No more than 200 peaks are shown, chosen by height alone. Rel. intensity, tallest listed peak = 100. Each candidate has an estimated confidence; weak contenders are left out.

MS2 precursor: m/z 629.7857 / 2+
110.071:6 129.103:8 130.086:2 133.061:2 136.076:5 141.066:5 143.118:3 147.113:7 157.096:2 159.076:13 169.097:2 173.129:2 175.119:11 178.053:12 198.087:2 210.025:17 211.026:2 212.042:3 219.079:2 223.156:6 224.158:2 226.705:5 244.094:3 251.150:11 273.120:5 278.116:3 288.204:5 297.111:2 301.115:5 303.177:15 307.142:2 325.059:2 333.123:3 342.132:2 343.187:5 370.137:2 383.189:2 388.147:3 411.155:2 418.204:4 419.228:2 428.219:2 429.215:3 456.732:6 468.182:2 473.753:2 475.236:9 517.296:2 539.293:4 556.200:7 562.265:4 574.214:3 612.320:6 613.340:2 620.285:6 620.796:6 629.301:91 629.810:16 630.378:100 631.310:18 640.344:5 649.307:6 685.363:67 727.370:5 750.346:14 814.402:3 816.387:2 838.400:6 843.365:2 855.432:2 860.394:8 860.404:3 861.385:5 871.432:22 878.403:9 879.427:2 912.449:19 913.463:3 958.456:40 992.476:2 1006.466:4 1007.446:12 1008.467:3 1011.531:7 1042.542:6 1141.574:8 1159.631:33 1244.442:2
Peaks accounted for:
- y1, 175.12
- GN[Deamidated]A internal, 244.09
- a4, 273.12
- b4, 301.12
- y2, 303.18
- y6^2+, 343.19
- b5-H2O, 370.14
- PGLD internal, 383.19
- b5, 388.15
- y3, 418.20
- b7-H2O, 556.20
- b7, 574.21
- y6, 685.36
- y7, 814.40
- y8, 871.43
- y9, 958.46
Candidate sequences:
1) GGN[Deamidated]ASGEPGLDQR, probability 98%
Elemental formula: C49H79N17O22
Theoretical neutral mass: 1257.5586 Da
Error: -1.4 ppm
Intensity explained: 25%
Bonds covered: 7 of 12
Source protein: Lysine-specific demethylase 3B (KDM3B, Q7LBC6)
Protein positions: 326-338
Taxon: Homo sapiens
Neutral mass: 1257.557 Da
Order not shown by the fragments: G1-A4, P8-L10

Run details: Species of origin: Homo sapiens. Sample conditions: material: cell lysate immunoprecipitate; genotype: USP20-Flag overexpression; treatment: anti-Flag (USP20-Flag) pull-down. The peptides come from proteins digested with trypsin. Source instrument: Orbitrap Exploris 480. Peaks come from MaxQuant's processed lists, in which most multiply charged fragments are given as 1+.